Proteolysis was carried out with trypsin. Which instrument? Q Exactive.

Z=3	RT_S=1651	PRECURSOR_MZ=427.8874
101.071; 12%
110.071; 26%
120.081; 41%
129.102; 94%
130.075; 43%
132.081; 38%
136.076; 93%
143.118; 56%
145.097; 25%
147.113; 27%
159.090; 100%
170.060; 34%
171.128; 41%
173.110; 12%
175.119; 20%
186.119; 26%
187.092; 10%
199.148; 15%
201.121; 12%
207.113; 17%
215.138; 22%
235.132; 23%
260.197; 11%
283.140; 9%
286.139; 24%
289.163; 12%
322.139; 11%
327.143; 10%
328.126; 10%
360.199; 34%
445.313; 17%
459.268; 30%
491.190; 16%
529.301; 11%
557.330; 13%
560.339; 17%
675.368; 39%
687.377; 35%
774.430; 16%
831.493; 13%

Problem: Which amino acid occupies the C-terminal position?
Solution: Lysine, written K.

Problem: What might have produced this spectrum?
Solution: WSAYVDDGKIK
Probability correct: 99%
Other contenders: none

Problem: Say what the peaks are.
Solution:
159.09: imm. W
129.10: y1-H2O
136.08: imm. Y
675.37: y6
147.11: y1
560.34: y5
445.31: y4
774.43: y7
260.20: y2
322.14: internal SAY
327.14: b3-H2O

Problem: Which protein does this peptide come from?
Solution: Glutaredoxin-dependent peroxiredoxin (GSMUA_342900.1, A0A804K4M4, Musa acuminata), residues 164 to 174; it is shared, with other genes numbering 1.

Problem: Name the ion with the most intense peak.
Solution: The peak at m/z 159.090 is imm. W: the immonium ion of tryptophan.

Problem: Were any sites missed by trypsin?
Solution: The peptide has 1, after K9.

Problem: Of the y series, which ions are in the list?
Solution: y1, y2, y4, y5, y6 and y7.